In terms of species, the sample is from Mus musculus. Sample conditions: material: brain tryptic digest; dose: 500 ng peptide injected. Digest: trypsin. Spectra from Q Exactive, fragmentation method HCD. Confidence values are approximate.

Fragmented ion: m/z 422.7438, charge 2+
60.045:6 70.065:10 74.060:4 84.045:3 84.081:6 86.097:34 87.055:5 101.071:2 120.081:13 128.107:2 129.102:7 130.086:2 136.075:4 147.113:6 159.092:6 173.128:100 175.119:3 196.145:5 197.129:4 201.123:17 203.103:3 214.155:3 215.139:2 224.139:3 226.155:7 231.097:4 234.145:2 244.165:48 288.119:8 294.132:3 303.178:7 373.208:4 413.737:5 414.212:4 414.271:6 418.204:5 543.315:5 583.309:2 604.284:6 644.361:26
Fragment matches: y6 543.315; y7 +T 644.361; b2 +SL 201.123; b4 +TA 373.208; a1 60.045; a2 173.128; prec-H2O²⁺ 413.737; int PV 197.129; int LT 215.139; P immonium 70.065; T immonium 74.060; L/I immonium 86.097
Best hit: SLTAPVGVT
Confidence: very likely
Not ruled out: none
Modifications: none
Monoisotopic mass: 843.4702 Da
Intensity explained: 55%
Protein match: Uncharacterized protein (5830417I10Rik, Q3TZG1)
Measured neutral mass: 843.473 Da